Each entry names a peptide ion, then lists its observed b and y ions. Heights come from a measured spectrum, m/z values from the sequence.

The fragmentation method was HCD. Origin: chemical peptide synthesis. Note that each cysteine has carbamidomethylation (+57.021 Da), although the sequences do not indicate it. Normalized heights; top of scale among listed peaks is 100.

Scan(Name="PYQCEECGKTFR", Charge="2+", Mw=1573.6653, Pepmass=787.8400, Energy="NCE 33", x=np.array([175.119, 261.123, 322.187, 389.182, 423.235, 549.213, 551.330, 593.753, 608.352, 657.782, 678.255, 739.314, 768.382, 807.298, 897.425, 967.328, 1026.467, 1152.445, 1186.498, 1314.557, 1477.620]), I=np.array([15, 42, 10, 35, 26, 8, 4, 14, 18, 26, 5, 39, 35, 5, 37, 2, 40, 4, 100, 59, 18]), ann=["y1", "b2", "y2", "b3", "y3", "b4", "y4", "y9^2+", "y5", "y10^2+", "b5", "y11^2+", "y6", "b6", "y7", "b7", "y8", "b9", "y9", "y10", "y11"])

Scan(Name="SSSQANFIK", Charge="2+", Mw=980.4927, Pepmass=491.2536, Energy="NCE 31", x=np.array([147.113, 175.071, 260.197, 360.706, 390.162, 404.222, 407.265, 521.308, 592.345, 720.404, 722.310, 807.436, 894.468]), I=np.array([32, 51, 20, 4, 1, 5, 16, 27, 100, 33, 2, 83, 9]), ann=["y1", "b2", "y2", "y6^2+", "b4", "y7^2+", "y3", "y4", "y5", "y6", "b7", "y7", "y8"])

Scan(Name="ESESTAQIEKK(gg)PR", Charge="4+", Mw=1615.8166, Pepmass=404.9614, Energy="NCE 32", x=np.array([175.119, 217.082, 272.172, 321.706, 386.227, 442.769, 506.799, 514.310, 542.317, 592.841, 636.357, 642.405, 771.447, 884.531]), I=np.array([27, 26, 85, 30, 39, 60, 29, 70, 48, 10, 12, 77, 100, 26]), ann=["y1", "b2", "y2", "y4^2+", "y5^2+", "y6^2+", "y7^2+", "y3", "y8^2+", "y9^2+", "y10^2+", "y4", "y5", "y6"])

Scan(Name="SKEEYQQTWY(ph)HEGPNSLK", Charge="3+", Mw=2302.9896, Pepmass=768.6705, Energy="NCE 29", x=np.array([147.113, 216.134, 260.197, 345.177, 347.229, 441.227, 474.219, 558.325, 562.742, 615.346, 637.283, 655.782, 706.306, 744.389, 765.341, 770.335, 780.811, 834.364, 845.333, 873.843, 881.448, 893.400, 915.896, 979.391, 980.417, 994.448, 1044.939, 1124.477, 1180.527, 1310.557, 1411.604, 1423.557]), I=np.array([32, 82, 14, 34, 12, 16, 18, 17, 18, 46, 17, 23, 28, 20, 7, 7, 14, 17, 14, 12, 39, 5, 53, 7, 39, 11, 100, 26, 6, 12, 16, 6]), ann=["y1", "b2", "y2", "b3", "y3", "y8^2+", "b4", "y5", "y9^2+", "y6", "b5", "y10^2+", "y11^2+", "y7", "b6", "y12^2+", "b11^2+", "y13^2+", "b12^2+", "b13^2+", "y8", "b7", "y14^2+", "b15^2+", "y15^2+", "b8", "y16^2+", "y9", "b9", "y10", "y11", "b10"])

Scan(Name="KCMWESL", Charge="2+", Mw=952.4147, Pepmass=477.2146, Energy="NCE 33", x=np.array([132.102, 219.134, 289.133, 303.630, 348.177, 411.667, 420.173, 606.253, 735.295, 822.327]), I=np.array([100, 95, 10, 5, 2, 2, 17, 20, 21, 9]), ann=["y1", "y2", "b2", "b4^2+", "y3", "b6^2+", "b3", "b4", "b5", "b6"])

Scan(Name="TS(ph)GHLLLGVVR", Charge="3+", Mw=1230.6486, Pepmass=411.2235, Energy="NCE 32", x=np.array([175.119, 232.070, 272.184, 274.187, 288.613, 373.256, 430.277, 453.798, 463.134, 543.361, 576.218, 656.445, 689.302, 769.529]), I=np.array([18, 2, 2, 16, 2, 11, 100, 2, 10, 66, 11, 28, 4, 19]), ann=["y1", "b4^2+", "y5^2+", "y2", "b5^2+", "y3", "y4", "y8^2+", "b4", "y5", "b5", "y6", "b6", "y7"])

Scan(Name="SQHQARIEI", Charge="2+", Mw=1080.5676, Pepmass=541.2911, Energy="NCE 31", x=np.array([132.102, 216.098, 261.145, 353.157, 354.680, 411.222, 433.746, 475.744, 481.215, 530.330, 552.253, 601.367, 708.354, 729.425, 866.484, 950.480]), I=np.array([5, 21, 2, 19, 13, 7, 100, 25, 7, 9, 2, 44, 4, 79, 89, 3]), ann=["y1", "b2", "y2", "b3", "b6^2+", "b7^2+", "y7^2+", "b8^2+", "b4", "y4", "b5", "y5", "b6", "y6", "y7", "b8"])